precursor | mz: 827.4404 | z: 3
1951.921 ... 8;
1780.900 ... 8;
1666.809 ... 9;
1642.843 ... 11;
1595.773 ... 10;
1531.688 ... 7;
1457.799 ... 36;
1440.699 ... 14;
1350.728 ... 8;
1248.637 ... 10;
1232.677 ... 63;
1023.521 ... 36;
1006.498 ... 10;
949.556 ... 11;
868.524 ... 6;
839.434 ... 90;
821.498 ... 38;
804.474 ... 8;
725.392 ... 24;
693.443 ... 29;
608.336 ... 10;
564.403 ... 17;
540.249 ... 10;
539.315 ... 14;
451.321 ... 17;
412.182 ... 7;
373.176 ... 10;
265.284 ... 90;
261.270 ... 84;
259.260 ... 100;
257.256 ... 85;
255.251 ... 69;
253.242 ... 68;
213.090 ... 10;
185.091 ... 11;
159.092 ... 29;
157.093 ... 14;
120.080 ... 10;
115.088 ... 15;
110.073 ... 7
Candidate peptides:
* [TMTpro]-SFWNPSPQPDAQQEIK[TMTpro] (confident)
Formula: C100[13C]14H172N24[15N]4O33
Matched intensity: 42%
Measured neutral mass: 2479.299 Da
Fragment assignments: 451.321 is y1+; 564.403 is y2+; 693.443 is y3+; 821.498 is y4+; 949.556 is y5+; 1232.677 is y8+; 1457.799 is y10+; 539.315 is b2+; 725.392 is b3+; 839.434 is b4+; 1023.521 is b6+; 1248.637 is b8+; 804.474 is y4-NH3+; 608.336 is y8-NH3++; 1006.498 is b6-NH3+; 185.091 is PS internal; 412.182 is QPDA internal; 120.080 is immonium F; 159.092 is immonium W

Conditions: organism=Cricetulus griseus. Recorded for this sample: run type: fraction series; strain: CHO-K1 GS; material: cells; extract: tryptic peptides, high pH reversed-phase fraction; fraction: fraction 3. The proteins had been digested by trypsin. Mass spectrometer: timsTOF Pro.